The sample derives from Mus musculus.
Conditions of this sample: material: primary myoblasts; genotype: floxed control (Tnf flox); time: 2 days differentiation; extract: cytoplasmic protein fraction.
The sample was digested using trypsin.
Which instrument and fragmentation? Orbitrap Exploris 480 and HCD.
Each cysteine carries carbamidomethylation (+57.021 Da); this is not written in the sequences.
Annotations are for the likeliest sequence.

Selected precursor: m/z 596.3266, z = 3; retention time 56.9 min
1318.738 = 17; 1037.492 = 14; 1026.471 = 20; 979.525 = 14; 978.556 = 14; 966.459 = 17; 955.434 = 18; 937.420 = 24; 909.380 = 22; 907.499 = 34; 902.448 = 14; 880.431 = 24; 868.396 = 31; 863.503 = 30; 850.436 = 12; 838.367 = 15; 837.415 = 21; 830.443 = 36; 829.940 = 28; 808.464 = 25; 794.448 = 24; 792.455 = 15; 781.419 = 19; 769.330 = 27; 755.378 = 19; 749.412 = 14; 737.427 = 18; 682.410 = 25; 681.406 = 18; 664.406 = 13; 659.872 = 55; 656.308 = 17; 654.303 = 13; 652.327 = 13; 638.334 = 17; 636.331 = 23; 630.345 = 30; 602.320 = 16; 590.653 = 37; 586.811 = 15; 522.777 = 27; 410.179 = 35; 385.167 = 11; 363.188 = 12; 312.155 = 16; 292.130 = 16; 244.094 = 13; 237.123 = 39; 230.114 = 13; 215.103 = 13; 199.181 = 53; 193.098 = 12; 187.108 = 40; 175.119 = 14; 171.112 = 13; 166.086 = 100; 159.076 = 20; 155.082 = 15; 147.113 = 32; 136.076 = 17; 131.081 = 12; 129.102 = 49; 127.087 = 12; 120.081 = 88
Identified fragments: 147.113 = y1 +K; 363.188 = y3 +SE; 630.345 = y6 +PAV; 880.431 = y8 +D(na)L; 979.525 = y9 +V; 638.334 = y13++; 829.940 = y17++; 737.427 = b8; 808.464 = b9 +A; 522.777 = b11++ +VD(na); 129.102 = y1-H2O; 590.653 = p-NH3+++; 830.443 = y17++ M+1
Candidate sequences:
1. KGVNLPGAAVDLPAVSEK, carrying a sodium ion in place of a proton (+21.982 Da) at an undetermined site (90%)
Protein match: Pyruvate kinase PKM (Pkm, P52480); Location: 207-224; Taxon: Mus musculus